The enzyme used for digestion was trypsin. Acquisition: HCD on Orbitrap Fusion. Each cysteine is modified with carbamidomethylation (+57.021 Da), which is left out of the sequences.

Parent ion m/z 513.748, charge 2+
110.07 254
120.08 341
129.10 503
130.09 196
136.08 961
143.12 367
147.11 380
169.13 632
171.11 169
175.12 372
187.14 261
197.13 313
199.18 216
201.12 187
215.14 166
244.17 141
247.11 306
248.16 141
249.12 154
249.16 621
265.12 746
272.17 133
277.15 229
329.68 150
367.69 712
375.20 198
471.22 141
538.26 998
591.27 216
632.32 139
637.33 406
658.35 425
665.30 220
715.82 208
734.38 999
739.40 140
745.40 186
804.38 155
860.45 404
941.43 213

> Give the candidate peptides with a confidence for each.
EYPVYAER (prob. 0.99)

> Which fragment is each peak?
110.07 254 n/a
120.08 341 n/a
129.10 503 n/a
130.09 196 n/a
136.08 961 Imm-Y
143.12 367 n/a
147.11 380 n/a
169.13 632 internal-PV-CO
171.11 169 n/a
175.12 372 y1
187.14 261 n/a
197.13 313 internal-PV
199.18 216 n/a
201.12 187 n/a
215.14 166 n/a
244.17 141 n/a
247.11 306 n/a
248.16 141 n/a
249.12 154 n/a
249.16 621 n/a
265.12 746 a2
272.17 133 n/a
277.15 229 n/a
329.68 150 n/a
367.69 712 y6++
375.20 198 y3
471.22 141 b4-H2O
538.26 998 y4
591.27 216 n/a
632.32 139 n/a
637.33 406 y5
658.35 425 n/a
665.30 220 n/a
715.82 208 n/a
734.38 999 y6
739.40 140 n/a
745.40 186 n/a
804.38 155 n/a
860.45 404 n/a
941.43 213 n/a

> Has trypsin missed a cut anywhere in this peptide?
None.

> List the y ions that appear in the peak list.
y1, y3, y4, y5 and y6.

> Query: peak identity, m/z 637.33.
m/z 637.33 = y5; the last 5 residues (VYAER), charge 1+.